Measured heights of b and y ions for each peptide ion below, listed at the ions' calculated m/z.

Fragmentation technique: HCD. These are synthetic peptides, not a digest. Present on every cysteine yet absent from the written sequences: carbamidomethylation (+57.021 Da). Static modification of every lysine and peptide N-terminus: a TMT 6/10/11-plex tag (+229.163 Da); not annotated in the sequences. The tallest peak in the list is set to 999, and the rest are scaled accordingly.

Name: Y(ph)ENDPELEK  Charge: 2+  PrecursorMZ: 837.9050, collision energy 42
376.2757 (799) = y1
473.1999 (420) = b1
505.3183 (330) = y2
602.2424 (220) = b2
618.4024 (300) = y3
716.2854 (240) = b3
747.4450 (80) = y4
831.3123 (999) = b4
844.4977 (799) = y5
928.3651 (10) = b5
959.5247 (30) = y6
1057.4077 (70) = b6
1073.5676 (20) = y7
1170.4917 (20) = b7
1202.6102 (20) = y8
1299.5343 (10) = b8

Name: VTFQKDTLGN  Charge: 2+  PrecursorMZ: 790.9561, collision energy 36
329.2386 (519) = b1
430.2863 (320) = b2
531.8392 (130) = b5++
577.3547 (160) = b3
589.3527 (999) = b6++
639.8765 (519) = b7++
696.4186 (250) = b8++
705.4133 (170) = b4
724.9293 (230) = b9++
876.4988 (160) = y6
1004.5574 (120) = y7
1151.6259 (100) = y8
1177.6981 (80) = b6
1252.6735 (320) = y9

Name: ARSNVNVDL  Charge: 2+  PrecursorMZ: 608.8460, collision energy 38
132.1019 (60) = y1
247.1288 (130) = y2
301.2073 (10) = b1
329.6953 (100) = b4++
346.1973 (10) = y3
379.2296 (70) = b5++
436.2510 (839) = b6++
457.3084 (20) = b2
485.7852 (160) = b7++
543.2987 (999) = b8++
658.3834 (40) = b4
757.4518 (30) = b5
871.4948 (150) = b6
970.5632 (20) = b7
1085.5901 (20) = b8

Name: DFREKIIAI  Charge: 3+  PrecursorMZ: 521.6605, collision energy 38
132.1019 (80) = y1
203.1390 (100) = y2
324.6870 (40) = b3++
345.1971 (729) = b1
389.2083 (20) = b4++
492.2656 (40) = b2
567.8372 (20) = b5++
609.8922 (999) = y8++
624.3793 (50) = b6++
680.9213 (30) = b7++
716.4398 (20) = b8++
777.4092 (10) = b4
786.5651 (20) = y5
915.6076 (20) = y6

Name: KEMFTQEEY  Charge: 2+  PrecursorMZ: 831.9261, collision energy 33
182.0812 (190) = y1
311.1237 (20) = y2
440.1664 (20) = y3
497.7934 (300) = b4++
548.3173 (360) = b5++
568.2249 (10) = y4
587.4281 (110) = b1
612.3466 (729) = b6++
676.8679 (999) = b7++
716.4707 (120) = b2
741.3892 (619) = b8++
847.5112 (110) = b3
994.5796 (110) = b4
1095.6273 (80) = b5
1223.6858 (60) = b6
1352.7284 (30) = b7

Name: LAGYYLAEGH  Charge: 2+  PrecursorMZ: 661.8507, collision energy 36
156.0768 (999) = y1
213.0982 (719) = y2
342.1408 (150) = y3
343.2543 (160) = b1
413.1779 (150) = y4
414.2914 (140) = b2
471.3128 (190) = b3
526.2620 (40) = y5
634.3762 (549) = b4
689.3253 (20) = y6
797.4395 (709) = b5
910.5236 (350) = b6
981.5607 (230) = b7
1110.6033 (130) = b8
1167.6248 (90) = b9